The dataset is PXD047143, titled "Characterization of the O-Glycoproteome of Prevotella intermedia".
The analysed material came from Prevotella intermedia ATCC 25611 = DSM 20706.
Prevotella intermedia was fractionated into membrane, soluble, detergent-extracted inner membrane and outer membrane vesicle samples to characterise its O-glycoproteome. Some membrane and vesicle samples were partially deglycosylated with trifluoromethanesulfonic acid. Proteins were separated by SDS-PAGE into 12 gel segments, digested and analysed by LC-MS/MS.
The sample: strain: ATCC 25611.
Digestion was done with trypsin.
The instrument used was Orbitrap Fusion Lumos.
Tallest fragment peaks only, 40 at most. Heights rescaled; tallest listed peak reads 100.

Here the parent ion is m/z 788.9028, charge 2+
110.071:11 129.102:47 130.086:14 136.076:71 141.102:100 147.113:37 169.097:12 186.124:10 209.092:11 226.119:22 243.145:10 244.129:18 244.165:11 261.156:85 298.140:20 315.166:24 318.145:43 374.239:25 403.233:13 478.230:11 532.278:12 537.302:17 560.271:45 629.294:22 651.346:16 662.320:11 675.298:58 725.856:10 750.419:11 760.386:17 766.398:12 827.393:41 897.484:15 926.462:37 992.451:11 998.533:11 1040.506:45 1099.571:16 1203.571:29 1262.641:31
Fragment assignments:
147.11,y1
261.16,y2
374.24,y3
537.30,y4
651.35,y5
750.42,y6
897.48,y7
998.53,y8
1099.57,y9
1262.64,y10
315.17,b2
478.23,b3
827.39,b6
926.46,b7
1040.51,b8
1203.57,b9
129.10,y1-H2O
130.09,y1-NH3
243.15,y2-H2O
244.13,y2-NH3
298.14,b2-NH3
662.32,b5-H2O
136.08,immonium Y
ID: K[+57.0215]EYTTFVNYINK
Certainty: 0.75
Other contenders: [+57.0215]-KEYTTFVNYINK (0.15)
Protein: ATP-dependent zinc metalloprotease FtsH (ftsH, A0A2G9IGA4)
Organism: Prevotella intermedia